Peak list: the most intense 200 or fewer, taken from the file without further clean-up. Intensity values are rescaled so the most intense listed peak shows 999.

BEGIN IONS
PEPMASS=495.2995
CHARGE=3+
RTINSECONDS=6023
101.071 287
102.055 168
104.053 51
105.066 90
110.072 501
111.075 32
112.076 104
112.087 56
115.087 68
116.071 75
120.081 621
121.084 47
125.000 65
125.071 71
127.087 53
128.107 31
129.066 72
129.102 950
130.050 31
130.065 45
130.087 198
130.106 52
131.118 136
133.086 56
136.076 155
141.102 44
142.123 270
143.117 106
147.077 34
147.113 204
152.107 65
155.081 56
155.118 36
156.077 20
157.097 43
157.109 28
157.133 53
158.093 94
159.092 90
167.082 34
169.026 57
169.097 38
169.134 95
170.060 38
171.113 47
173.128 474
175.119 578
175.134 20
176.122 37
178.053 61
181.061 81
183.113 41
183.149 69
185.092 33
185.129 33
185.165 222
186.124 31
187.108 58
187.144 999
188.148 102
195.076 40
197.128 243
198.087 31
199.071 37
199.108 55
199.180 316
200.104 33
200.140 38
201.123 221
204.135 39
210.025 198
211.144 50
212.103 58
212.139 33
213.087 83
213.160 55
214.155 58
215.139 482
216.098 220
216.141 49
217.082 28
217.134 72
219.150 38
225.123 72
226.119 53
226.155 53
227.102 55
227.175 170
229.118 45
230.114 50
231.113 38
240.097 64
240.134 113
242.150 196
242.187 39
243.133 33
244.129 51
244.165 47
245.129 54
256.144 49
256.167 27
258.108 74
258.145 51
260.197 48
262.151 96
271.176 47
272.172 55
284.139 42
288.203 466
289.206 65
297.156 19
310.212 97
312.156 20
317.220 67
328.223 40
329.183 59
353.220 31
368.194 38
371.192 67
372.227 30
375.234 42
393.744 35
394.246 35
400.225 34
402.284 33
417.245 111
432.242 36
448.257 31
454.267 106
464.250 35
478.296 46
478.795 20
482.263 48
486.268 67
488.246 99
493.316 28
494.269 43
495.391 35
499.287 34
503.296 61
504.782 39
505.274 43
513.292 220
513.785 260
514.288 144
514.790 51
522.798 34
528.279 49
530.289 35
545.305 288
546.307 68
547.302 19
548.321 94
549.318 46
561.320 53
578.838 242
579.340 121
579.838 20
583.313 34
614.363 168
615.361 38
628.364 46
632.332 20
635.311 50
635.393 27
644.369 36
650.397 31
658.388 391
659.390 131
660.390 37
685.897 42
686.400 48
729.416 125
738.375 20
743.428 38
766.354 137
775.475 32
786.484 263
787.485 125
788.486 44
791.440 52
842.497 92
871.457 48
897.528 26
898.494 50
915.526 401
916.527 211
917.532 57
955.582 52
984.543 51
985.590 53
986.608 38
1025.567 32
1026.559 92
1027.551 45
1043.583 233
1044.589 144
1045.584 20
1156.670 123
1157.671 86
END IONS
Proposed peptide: ITILQEKLQEIR
Confidence in the match: 99%
Competing matches: none close
Molecular formula: C66H118N18O20 | Monoisotopic mass: 1482.8770 Da | Precursor error: -0.2 ppm | Explained intensity: 40% | From protein: AT-rich interactive domain-containing protein 4B (ARID4B, Q4LE39) | Position in protein: 1233-1244 | Precursor neutral mass: 1482.877 Da | Residues the ladder does not order: I1-T2
Annotated peaks: 175.119 y1, 288.203 y2, 417.245 y3, 545.305 y4, 658.388 y5, 786.484 y6, 393.744 y6^2+, 915.526 y7, 1043.583 y8, 1156.670 y9, 578.838 y9^2+, 215.139 b2, 328.223 b3, 157.109 y1-H2O, 158.093 y1-NH3, 271.176 y2-NH3, 528.279 y4-NH3, 898.494 y7-NH3, 1025.567 y8-H2O, 1026.559 y8-NH3, 513.292 y8-H2O^2+, 513.785 y8-NH3^2+, 197.128 b2-H2O, 310.212 b3-H2O, 187.144 a2, 371.192 internal LQE, 499.287 internal LQEK, 101.071 imm(Q), 102.055 imm(E), 112.087 imm(R-NH3), 176.122 y1 isotope, 188.148 a2 isotope, 216.141 b2 isotope, 289.206 y2 isotope, 394.246 y6^2+ isotope, 514.288 y8-NH3^2+ isotope, 514.790 y8-NH3^2+ 2nd isotope, 546.307 y4 isotope, 579.340 y9^2+ isotope, 579.838 y9^2+ 2nd isotope, 659.390 y5 isotope, 660.390 y5 2nd isotope, 787.485 y6 isotope, 788.486 y6 2nd isotope, 916.527 y7 isotope, 917.532 y7 2nd isotope, 1044.589 y8 isotope, 1045.584 y8 2nd isotope, 1157.671 y9 isotope

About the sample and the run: This one is from Homo sapiens. Experimental condition: material: peripheral blood mononuclear cells; treatment: inflammatory stimulation plus dexamethasone; extract: nuclear proteins; method: Q Exactive LC-MS/MS. The sample was digested using trypsin. Method used for fragmentation: HCD.